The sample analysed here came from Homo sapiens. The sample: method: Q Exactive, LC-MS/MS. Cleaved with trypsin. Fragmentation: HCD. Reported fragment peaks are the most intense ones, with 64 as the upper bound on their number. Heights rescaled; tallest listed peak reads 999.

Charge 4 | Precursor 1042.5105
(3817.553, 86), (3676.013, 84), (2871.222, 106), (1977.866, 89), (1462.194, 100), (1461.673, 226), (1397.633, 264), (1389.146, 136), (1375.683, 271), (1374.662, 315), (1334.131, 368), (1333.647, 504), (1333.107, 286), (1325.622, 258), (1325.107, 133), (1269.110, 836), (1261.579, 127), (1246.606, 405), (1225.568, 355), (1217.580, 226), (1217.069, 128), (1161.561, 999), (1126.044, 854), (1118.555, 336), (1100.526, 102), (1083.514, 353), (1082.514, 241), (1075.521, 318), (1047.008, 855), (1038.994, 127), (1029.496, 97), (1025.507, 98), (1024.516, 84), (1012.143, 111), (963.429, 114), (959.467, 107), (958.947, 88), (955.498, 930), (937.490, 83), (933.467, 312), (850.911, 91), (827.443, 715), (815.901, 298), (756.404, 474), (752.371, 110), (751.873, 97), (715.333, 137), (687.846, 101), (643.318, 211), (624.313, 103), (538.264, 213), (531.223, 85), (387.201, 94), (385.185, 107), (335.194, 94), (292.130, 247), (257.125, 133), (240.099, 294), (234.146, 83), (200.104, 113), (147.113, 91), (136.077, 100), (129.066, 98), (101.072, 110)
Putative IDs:
1. ETRQQLAQYQQQQSQASAPSTSRTTASEPVEQSEATSK (confidence 99%)
Modifications: none | Chemical formula: C169H276N54O69 | Monoisotopic mass: 4165.9748 Da | Bond coverage: 20 of 37 | Protein: Pre-mRNA-splicing regulator WTAP (WTAP, Q15007) | Position in protein: 231-268 | Taxon: Homo sapiens | Precursor neutral mass: 4166.013 Da | Order taken from the database: E1-R3, P19-A26, S27-E28, P29-A35
What each peak is: {"imm(Q)": 101.07, "imm(Y)": 136.08, "y1": 147.11, "internal-AQ": 200.10, "y2": 234.15, "internal-QQ": 257.13, "internal-QY": 292.13, "y3": 335.19, "internal-QQQ": 385.19, "b3": 387.20, "y10^2": 538.26, "b5": 643.32, "b11^2": 687.85, "b12^2": 751.87, "b12^2 13C": 752.37, "b6": 756.40, "b13^2": 815.90, "b7": 827.44, "b14-NH3^2": 850.91, "b8-H2O": 937.49, "b8": 955.50, "b16^2": 958.95, "b26^3": 959.47, "b18-NH3^2": 1029.50, "y20^2": 1047.01, "y10": 1075.52, "y21^2": 1082.51, "b9": 1118.56, "y22^2": 1126.04, "y23^2": 1161.56, "y24-NH3^2": 1217.07, "y24-NH3^2 13C": 1217.58, "y24^2": 1225.57, "b10": 1246.61, "y25^2": 1269.11, "y26^2": 1333.11, "b11": 1374.66}